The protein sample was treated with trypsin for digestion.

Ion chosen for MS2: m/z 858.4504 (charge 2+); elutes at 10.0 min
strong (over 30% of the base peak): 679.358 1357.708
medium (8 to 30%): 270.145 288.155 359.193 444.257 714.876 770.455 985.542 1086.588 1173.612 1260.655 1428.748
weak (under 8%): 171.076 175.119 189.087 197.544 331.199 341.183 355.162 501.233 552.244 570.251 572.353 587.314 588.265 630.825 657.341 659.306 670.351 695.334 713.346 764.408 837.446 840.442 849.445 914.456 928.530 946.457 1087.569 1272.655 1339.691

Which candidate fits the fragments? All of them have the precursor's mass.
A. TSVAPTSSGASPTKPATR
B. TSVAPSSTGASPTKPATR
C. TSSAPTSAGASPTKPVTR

B

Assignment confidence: 99%
Marked peaks: b2-H2O at 171.076 | y1 at 175.119 | b2 at 189.087 | b3-H2O at 270.145 | b3 at 288.155 | a4 at 331.199 | b4-H2O at 341.183 | b4 at 359.193 | y4 at 444.257 | int(PSSTGA) at 501.233 | y5 at 572.353 | y12^2 at 587.314 | y13^2 at 630.825 | y14-H2O^2 at 670.351 | y14^2 at 679.358 | b8-H2O at 713.346 | y15^2 at 714.876 | y16^2 at 764.408 | y7 at 770.455 | prec-H2O^2 at 849.445 | y9 at 928.530 | b11 at 946.457 | y10 at 985.542 | y11 at 1086.588 | y12 at 1173.612 | y13 at 1260.655 | b14 at 1272.655 | y14-H2O at 1339.691 | y14 at 1357.708 | y15 at 1428.748